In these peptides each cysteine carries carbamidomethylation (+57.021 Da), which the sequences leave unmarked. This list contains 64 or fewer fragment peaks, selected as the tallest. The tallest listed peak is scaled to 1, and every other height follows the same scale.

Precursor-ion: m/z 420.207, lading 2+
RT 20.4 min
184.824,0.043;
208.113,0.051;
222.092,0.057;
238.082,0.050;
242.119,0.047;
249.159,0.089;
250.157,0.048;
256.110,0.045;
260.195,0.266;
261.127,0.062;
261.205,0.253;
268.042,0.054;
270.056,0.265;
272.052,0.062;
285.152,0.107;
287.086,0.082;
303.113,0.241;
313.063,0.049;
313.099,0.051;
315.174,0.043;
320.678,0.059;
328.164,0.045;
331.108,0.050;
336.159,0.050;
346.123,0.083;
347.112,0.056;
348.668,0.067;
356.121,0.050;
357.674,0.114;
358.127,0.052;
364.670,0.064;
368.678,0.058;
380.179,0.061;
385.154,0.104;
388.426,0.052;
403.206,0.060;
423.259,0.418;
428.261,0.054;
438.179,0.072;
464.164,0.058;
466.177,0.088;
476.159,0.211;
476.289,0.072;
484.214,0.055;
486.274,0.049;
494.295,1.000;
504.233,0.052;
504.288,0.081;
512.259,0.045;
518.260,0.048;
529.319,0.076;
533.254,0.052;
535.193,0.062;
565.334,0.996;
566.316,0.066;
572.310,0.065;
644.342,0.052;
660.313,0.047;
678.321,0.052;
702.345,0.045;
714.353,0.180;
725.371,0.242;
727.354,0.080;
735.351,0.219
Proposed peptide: NCAAYLK
Certainty: near certain, 99%
Mods: only the fixed ones | Explained intensity: 45% | Order taken from the database: L6-K7
Peak labels:
m/z 260.20: y(2)+
m/z 423.26: y(3)+
m/z 494.30: y(4)+
m/z 565.33: y(5)+
m/z 725.37: y(6)+
m/z 346.12: b(3)+
m/z 476.29: y(4)-H2O+
m/z 303.11: int. CAA
m/z 466.18: int. CAAY

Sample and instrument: Sample from Homo sapiens. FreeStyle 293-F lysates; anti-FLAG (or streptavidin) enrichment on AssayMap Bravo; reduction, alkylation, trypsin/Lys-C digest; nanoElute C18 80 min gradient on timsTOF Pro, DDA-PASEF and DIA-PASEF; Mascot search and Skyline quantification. Conditions of this sample: strain: FreeStyle 293-F; material: cells; treatment: glucagon (1-29); dose: 1 µM; time: 10 min. The proteins had been digested by trypsin.